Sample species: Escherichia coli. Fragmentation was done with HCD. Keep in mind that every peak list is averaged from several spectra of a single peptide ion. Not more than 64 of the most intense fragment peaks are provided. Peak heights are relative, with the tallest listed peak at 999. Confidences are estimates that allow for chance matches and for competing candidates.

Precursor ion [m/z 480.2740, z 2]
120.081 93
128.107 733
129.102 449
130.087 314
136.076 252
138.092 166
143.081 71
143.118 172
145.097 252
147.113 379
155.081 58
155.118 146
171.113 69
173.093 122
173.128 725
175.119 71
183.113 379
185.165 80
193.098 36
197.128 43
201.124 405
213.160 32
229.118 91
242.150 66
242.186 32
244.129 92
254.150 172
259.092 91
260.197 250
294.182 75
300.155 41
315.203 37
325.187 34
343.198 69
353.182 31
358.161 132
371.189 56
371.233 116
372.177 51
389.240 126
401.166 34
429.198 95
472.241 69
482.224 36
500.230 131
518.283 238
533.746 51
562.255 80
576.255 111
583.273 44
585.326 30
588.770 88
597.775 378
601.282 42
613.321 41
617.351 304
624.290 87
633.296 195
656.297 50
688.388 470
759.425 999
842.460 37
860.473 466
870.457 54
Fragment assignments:
  147.11 y1 +K
  260.20 y2 +L
  389.24 y3 +E
  518.28 y4 +E
  617.35 y5 +V
  688.39 y6 +A
  759.43 y7 +A
  860.47 y8 +T
  201.12 b2 +VT
  343.20 b4 +AA
  129.10 y1-H2O
  130.09 y1-NH3
  242.19 y2-H2O
  371.23 y3-H2O
  842.46 y8-H2O
  183.11 b2-H2O
  254.15 b3-H2O
  325.19 b4-H2O
  173.13 a2
  315.20 a4
  143.08 internal-AA
  143.12 internal-AV-CO
  145.10 internal-TA-CO
  155.08 internal-TA-H2O
  171.11 internal-AV
  173.09 internal-TA
  229.12 internal-VE
  242.15 internal-AAV
  244.13 internal-TAA
  259.09 internal-EE
  300.16 internal-AVE
  358.16 internal-VEE
  371.19 internal-AAVE
  372.18 internal-EEL
  429.20 internal-AVEE
Assignment: VTAAVEELK, confident, 99%
Monoisotopic mass: 958.5335 Da
Protein match: Chaperonin GroEL (groEL, P0A6F5)
Position in protein: 124-132